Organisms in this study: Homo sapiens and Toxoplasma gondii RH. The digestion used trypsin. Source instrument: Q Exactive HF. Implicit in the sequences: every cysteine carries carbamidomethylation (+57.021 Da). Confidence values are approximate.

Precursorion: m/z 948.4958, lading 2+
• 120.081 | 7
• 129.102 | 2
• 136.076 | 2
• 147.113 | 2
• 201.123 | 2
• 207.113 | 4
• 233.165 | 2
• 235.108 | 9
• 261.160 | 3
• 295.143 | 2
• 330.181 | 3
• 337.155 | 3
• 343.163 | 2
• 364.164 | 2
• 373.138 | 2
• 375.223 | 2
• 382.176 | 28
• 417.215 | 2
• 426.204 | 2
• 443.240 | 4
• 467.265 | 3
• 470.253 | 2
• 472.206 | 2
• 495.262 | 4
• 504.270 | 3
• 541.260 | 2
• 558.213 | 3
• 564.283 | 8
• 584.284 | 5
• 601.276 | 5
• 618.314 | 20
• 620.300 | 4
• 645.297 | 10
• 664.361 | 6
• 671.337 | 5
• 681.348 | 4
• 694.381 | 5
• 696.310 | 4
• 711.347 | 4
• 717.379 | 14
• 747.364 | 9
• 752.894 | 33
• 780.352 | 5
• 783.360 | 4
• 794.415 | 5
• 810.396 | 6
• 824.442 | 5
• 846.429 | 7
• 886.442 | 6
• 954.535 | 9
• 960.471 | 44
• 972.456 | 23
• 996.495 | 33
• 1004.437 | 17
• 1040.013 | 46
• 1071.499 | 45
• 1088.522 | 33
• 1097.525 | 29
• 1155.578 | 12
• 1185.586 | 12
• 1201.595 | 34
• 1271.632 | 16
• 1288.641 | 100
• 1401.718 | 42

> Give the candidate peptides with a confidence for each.
#1 SFFLLSLQNEVNEEVK | 0.99

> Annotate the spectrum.
147.113 → y1
375.223 → y3
504.270 → y4
618.314 → y5
717.379 → y6
846.429 → y7
960.471 → y8
1088.522 → y9
1201.595 → y10
1288.641 → y11
1401.718 → y12
235.108 → b2
382.176 → b3
495.262 → b4
129.102 → y1-H2O
601.276 → y5-NH3
1071.499 → y9-NH3
1271.632 → y11-NH3
364.164 → b3-H2O
207.113 → a2
467.265 → a4
201.123 → LS internal
233.165 → FL-CO internal
261.160 → FL internal
295.143 → FF internal
343.163 → NEV internal
373.138 → NEE internal
472.206 → EVNE internal
120.081 → imm(F)

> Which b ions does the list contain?
b2, b3 and b4.

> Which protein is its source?
Putative GCN1 (BN1205_024090, A0A0F7UX84, Toxoplasma gondii), residues 529 to 544.

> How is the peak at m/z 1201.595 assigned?
m/z 1201.595 is assigned as y10, that is, the last 10 residues (LQNEVNEEVK), charge 1+.